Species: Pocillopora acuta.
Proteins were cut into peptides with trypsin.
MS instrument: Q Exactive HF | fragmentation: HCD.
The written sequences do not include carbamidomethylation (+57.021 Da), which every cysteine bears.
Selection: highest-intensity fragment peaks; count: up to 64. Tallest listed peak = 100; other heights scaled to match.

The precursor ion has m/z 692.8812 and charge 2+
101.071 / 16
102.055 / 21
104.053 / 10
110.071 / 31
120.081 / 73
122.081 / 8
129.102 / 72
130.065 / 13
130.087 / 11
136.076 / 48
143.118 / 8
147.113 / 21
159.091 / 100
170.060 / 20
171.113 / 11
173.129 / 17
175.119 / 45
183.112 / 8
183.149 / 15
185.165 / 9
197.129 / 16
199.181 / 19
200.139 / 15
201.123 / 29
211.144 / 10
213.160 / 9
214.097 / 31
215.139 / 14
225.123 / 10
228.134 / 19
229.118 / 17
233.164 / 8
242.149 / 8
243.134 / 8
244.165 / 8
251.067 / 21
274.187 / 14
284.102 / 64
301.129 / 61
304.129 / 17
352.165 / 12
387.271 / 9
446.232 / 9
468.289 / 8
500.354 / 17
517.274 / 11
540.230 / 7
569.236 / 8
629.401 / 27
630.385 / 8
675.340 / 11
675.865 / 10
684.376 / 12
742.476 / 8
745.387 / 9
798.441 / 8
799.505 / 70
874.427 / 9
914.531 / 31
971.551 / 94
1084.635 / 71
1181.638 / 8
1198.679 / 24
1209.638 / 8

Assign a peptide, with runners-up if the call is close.
WNLGDGIELIVR - very strong, 99%

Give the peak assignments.
102.055	immonium E
143.118	LG-CO internal
159.091	immonium W
171.113	LG internal
175.119	y1
185.165	IV-CO internal
200.139	NL-CO internal
213.160	IV internal
215.139	IE-CO internal
225.123	IE-H2O internal
228.134	NL internal
243.134	IE internal
274.187	y2
284.102	b2-NH3
301.129	b2
387.271	y3
500.354	y4
569.236	b5-NH3
629.401	y5
684.376	prec-NH3++
742.476	y6
799.505	y7
914.531	y8
971.551	y9
1084.635	y10
1198.679	y11

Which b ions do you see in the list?
b2.